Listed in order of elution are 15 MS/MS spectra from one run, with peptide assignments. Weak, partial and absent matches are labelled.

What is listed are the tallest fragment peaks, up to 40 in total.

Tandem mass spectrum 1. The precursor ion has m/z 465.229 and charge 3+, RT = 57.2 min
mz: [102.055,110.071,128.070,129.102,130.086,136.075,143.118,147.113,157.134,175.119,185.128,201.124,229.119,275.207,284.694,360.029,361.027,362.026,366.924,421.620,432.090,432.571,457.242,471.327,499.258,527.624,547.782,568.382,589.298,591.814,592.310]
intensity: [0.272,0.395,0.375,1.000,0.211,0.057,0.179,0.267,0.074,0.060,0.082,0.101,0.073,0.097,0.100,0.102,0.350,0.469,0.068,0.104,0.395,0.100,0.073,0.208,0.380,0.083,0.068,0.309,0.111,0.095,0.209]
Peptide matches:
#1 IAS(ph)SSGNEPPVKK - 40%
#2 IASS(ph)SGNEPPVKK - 35%
#3 IASSS(ph)GNEPPVKK - 20%
The fragments leave the site open.
Taxon: Caenorhabditis elegans
Peaks accounted for (top candidate): imm. E (102.055); y(1)-H2O (129.102); y(1)-NH3 (130.086); y(1) (147.113); a(2) (157.134); b(2) (185.128); y(2) (275.207); y(5) 2+ (284.694); precursor-H3PO4 3+ (432.571); y(4) (471.327); y(5) (568.382); y(12)-H3PO4 2+ (591.814)

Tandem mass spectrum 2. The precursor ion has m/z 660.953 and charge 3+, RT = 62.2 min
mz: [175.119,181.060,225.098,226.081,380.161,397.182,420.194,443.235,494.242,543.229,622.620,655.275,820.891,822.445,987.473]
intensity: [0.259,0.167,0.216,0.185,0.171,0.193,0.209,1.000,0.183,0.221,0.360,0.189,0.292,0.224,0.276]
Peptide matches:
#1 QNGPQFSHPSGPHS(ph)PGNR - 75%
#2 QNGPQFSHPS(ph)GPHSPGNR - 15%
The fragments leave the site open.
Taxon: Caenorhabditis elegans
Peaks accounted for (top candidate): y(1) (175.119); b(2)-H2O (225.098); b(2)-NH3 (226.081); b(4) (397.182); y(4) (443.235); y(10)-H3PO4 2+ (494.242); y(10) 2+ (543.229); y(12) 2+ (655.275); y(16)-H3PO4 2+ (820.891); y(10)-H3PO4 (987.473)

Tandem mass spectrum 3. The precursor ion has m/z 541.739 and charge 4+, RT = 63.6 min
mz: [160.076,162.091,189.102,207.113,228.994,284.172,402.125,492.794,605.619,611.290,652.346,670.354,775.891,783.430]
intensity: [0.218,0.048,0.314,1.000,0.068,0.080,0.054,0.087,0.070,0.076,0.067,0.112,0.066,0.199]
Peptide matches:
#1 SFDS(ph)PHASEQSQIEKEHK - 55%
#2 S(ph)FDSPHASEQSQIEKEHK - 15%
#3 SFDSPHAS(ph)EQSQIEKEHK - 10%
#4 SFDSPHASEQS(ph)QIEKEHK - 10%
The fragments leave the site open.
Taxon: Caenorhabditis elegans
Peaks accounted for (top candidate): y(3) 2+ (207.113); y(2) (284.172); y(15) 3+ (605.619); y(5)-H2O (652.346); y(5) (670.354); y(13) 2+ (775.891); y(6) (783.430)

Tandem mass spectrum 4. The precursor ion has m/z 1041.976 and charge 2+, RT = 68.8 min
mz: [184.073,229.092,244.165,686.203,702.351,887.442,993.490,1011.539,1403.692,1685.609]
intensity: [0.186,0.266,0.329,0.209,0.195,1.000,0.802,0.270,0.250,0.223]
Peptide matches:
#1 AAS(ph)PVSSPKS(ph)PVIQDQSPK - 65%
#2 AAS(ph)PVSSPKSPVIQDQS(ph)PK - 10%
The fragments leave the site open.
Peaks accounted for (top candidate): y(2) (244.165); y(6) (702.351); y(16) 2+ (887.442); y(9) (1011.539); y(12) (1403.692)

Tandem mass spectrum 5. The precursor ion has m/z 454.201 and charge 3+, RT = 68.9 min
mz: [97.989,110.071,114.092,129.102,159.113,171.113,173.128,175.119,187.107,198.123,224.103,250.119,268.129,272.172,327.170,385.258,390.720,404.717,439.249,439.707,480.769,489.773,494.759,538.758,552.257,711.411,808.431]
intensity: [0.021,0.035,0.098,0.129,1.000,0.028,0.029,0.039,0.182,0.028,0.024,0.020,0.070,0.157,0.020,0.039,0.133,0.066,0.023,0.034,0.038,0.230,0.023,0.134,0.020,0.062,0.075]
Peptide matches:
#1 SVT(ph)PSEKS(ph)LPR - 60%
#2 SVTPS(ph)EKS(ph)LPR - 40%
The fragments leave the site open.
Taxon: Caenorhabditis elegans
Peaks accounted for (top candidate): a(2) (159.113); y(1) (175.119); b(2) (187.107); y(2) (272.172); y(3) (385.258); y(7)-H2O 2+ (439.707); y(9)-H3PO4 2+ (538.758); y(4) (552.257); y(6)-H3PO4 (711.411)

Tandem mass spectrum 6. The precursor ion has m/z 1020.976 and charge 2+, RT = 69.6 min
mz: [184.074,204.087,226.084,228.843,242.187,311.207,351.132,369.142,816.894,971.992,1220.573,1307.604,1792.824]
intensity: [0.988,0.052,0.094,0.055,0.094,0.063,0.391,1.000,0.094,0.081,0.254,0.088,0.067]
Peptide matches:
#1 IKS(ph)PVESPC(cam)SSQAGASSLR - 60%
Peaks accounted for: b(2) (242.187); b(3)-H3PO4 (311.207); y(16) 2+ (816.894); precursor-H3PO4 2+ (971.992); y(12) (1220.573); y(13) (1307.604)

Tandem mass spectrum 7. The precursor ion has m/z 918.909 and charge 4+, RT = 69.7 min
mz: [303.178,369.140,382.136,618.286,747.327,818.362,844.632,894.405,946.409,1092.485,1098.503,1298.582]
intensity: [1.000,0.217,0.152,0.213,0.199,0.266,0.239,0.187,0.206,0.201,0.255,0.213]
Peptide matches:
#1 SLT(ph)PEDPEKPTDSVQEHQQKDQEQAEAEDQR - 55%
#2 S(ph)LTPEDPEKPTDSVQEHQQKDQEQAEAEDQR - 35%
The fragments leave the site open.
Taxon: Caenorhabditis elegans
Peaks accounted for (top candidate): y(2) (303.178); b(3) (382.136); y(5) (618.286); y(6) (747.327); y(7) (818.362); precursor-H3PO4 4+ (894.405); y(8) (946.409); y(18) 2+ (1098.503); y(22) 2+ (1298.582)

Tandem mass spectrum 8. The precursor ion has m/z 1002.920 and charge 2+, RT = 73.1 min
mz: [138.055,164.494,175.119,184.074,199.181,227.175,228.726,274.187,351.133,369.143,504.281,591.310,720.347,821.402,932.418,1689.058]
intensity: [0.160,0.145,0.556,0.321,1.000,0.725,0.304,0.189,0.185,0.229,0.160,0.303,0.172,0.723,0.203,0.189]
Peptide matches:
#1 LLESSDDS(ph)QETESTEVR - 40%
#2 LLESS(ph)DDSQETESTEVR - 30%
#3 LLES(ph)SDDSQETESTEVR - 20%
The fragments leave the site open.
Taxon: Caenorhabditis elegans
Peaks accounted for (top candidate): y(1) (175.119); a(2) (199.181); b(2) (227.175); y(2) (274.187); y(4) (504.281); y(5) (591.310); y(6) (720.347); y(7) (821.402); y(8)-H2O (932.418)

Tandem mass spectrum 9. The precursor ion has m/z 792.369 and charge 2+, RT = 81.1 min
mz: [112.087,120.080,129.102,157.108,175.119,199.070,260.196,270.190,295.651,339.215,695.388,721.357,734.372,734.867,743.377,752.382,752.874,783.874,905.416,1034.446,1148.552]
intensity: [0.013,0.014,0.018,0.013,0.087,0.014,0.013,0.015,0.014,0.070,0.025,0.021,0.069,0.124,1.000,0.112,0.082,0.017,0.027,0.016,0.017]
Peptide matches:
#1 RLS(ph)IENPGMTTER - 99%
Mods: phosphorylation on S3; Cleavages seen: 4 of 12; Taxon: Caenorhabditis elegans; Order not fixed by the main ion series: R1-L2, S3-I4, N6-E12
Peaks accounted for: imm. R-NH3 (112.087); y(1)-H2O (157.108); y(1) (175.119); b(2) (270.190); b(3)-H3PO4 (339.215); b(6)-H3PO4 (695.388); precursor-H3PO4 2+ (743.377); y(8) (905.416); y(9) (1034.446)

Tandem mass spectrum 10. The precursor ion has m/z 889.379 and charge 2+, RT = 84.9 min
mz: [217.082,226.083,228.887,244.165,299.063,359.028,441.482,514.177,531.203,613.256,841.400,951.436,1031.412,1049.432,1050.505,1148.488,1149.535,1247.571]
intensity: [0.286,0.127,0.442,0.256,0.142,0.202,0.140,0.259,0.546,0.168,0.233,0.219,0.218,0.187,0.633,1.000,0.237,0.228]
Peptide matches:
#1 TDENAVVESTSSFS(ph)PK - 55%
#2 TDENAVVESTSS(ph)FSPK - 15%
#3 TDENAVVESTS(ph)SFSPK - 10%
#4 TDENAVVEST(ph)SSFSPK - 5%
The fragments leave the site open.
Taxon: Caenorhabditis elegans
Peaks accounted for (top candidate): b(2) (217.082); y(2) (244.165); b(5)-NH3 (514.177); b(5) (531.203); y(9)-H3PO4 (951.436); y(9)-H2O (1031.412); y(10)-H3PO4 (1050.505); y(10) (1148.488)

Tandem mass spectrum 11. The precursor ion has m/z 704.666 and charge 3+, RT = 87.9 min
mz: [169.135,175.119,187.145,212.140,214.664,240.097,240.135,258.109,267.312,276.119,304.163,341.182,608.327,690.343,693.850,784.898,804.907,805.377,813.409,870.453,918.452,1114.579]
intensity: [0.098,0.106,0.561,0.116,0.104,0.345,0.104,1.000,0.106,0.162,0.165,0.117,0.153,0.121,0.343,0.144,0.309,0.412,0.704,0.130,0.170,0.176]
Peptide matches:
#1 SSTIGS(ph)ITNGPVIDEKEER - 95%
Mods: phosphorylation on S6; Cleavages seen: 8 of 18; Taxon: Caenorhabditis elegans; Order not fixed by the main ion series: S1-T3, I4-I7, T8-G10, P11-V12, E15-E17
Peaks accounted for: y(1) (175.119); b(3)-H2O (258.109); b(3) (276.119); y(2) (304.163); y(5) (690.343); y(12) 2+ (693.850); y(14)-H3PO4 2+ (784.898); y(6) (805.377); y(15)-H3PO4 2+ (813.409); y(7) (918.452); y(9) (1114.579)

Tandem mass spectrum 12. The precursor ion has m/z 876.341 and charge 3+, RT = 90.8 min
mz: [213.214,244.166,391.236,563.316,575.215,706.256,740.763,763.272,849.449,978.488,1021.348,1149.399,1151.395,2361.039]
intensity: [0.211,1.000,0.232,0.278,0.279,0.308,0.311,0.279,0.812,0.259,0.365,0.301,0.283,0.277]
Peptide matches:
#1 (ac)-SEDHHDEEQFDS(ph)AESGAAATFPK - 90%
Mods: acetylation on the N-terminus and phosphorylation on S12; Cleavages seen: 9 of 22; Taxon: Caenorhabditis elegans; Order not fixed by the main ion series: S1-D6, F10-D11, S12-A13, S15-A18, A19-T20, P22-K23
Peaks accounted for: y(2) (244.166); y(3) (391.236); y(5) (563.316); b(9) 2+ (575.215); b(11) 2+ (706.256); b(12)-H3PO4 2+ (740.763); b(6) (763.272); y(9) (849.449); y(10) (978.488); b(8) (1021.348); b(9) (1149.399)

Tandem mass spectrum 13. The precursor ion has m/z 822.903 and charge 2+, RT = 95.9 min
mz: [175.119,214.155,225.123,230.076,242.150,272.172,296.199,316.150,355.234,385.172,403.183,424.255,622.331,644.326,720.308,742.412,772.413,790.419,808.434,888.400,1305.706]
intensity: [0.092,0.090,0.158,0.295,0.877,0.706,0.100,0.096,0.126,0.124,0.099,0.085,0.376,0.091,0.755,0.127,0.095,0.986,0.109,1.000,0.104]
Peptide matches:
#1 IQLSDSLPAPPSS(ph)PR - 90%
#2 IQLSDSLPAPPS(ph)SPR - 5%
The fragments leave the site open.
Mods: phosphorylation on S13; Cleavages seen: 7 of 14; Taxon: Caenorhabditis elegans; Order not fixed by the main ion series: I1-Q2, S4-S6, P8-A9, P10-S13
Peaks accounted for (top candidate): y(1) (175.119); a(2) (214.155); b(2)-NH3 (225.123); b(2) (242.150); y(2) (272.172); internal LSD (316.150); b(3) (355.234); internal LSDS (403.183); b(4)-H2O (424.255); y(6)-H3PO4 (622.331); b(6) (644.326); y(6) (720.308); y(8)-H3PO4 (790.419); y(8) (888.400)

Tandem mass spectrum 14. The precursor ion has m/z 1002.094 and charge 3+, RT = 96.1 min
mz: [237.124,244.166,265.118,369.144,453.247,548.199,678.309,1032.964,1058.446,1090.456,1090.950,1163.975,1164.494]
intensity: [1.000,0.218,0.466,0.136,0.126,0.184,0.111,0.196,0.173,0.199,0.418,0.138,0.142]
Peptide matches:
#1 TYADNLFPQQVAEQHEEQM(ox)SSGSS(ph)PK - 30%
#2 TYADNLFPQQVAEQHEEQM(ox)S(ph)SGSSPK - 10%
#3 TYADNLFPQQVAEQHEEQM(ox)SS(ph)GSSPK - 10%
#4 TYADNLFPQQVAEQHEEQM(ox)SSGS(ph)SPK - 10%
The fragments leave the site open.
Peaks accounted for (top candidate): a(2) (237.124); y(2) (244.166); b(2) (265.118); internal PQQV (453.247); b(5)-NH3 (548.199); b(6) (678.309); y(19)-CH4SO 2+ (1058.446); y(19) 2+ (1090.456); y(19) 2+ 13C (1090.950); y(20) 2+ (1163.975); y(11)-H3PO4 (1164.494)

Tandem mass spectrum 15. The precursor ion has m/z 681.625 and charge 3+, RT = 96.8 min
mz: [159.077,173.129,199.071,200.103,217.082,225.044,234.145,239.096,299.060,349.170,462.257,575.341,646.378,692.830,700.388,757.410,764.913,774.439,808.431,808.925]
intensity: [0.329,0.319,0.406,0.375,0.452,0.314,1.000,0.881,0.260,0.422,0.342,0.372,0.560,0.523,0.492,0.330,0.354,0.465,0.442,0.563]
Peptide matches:
#1 EGGDGAS(ph)GAEEGTAQALLDSK - 60%
#2 EGGDGASGAEEGT(ph)AQALLDSK - 30%
The fragments leave the site open.
Taxon: Caenorhabditis elegans
Peaks accounted for (top candidate): a(2) (159.077); internal AQ (200.103); y(2) (234.145); y(3) (349.170); y(4) (462.257); y(5) (575.341); y(6) (646.378); y(7)-NH3 (757.410); y(7) (774.439)

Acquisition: Taxon: Caenorhabditis elegans. Experimental condition: material: whole animals, neuronal proteins labelled by TurboID; genotype: pan-neuronal pkc-1(A160E) gain of function; pan-neuronal TurboID; time: young adult; extract: streptavidin-enriched proteins, phosphopeptides. Digest: trypsin. Fragmentation: HCD; instrument: Q Exactive HF.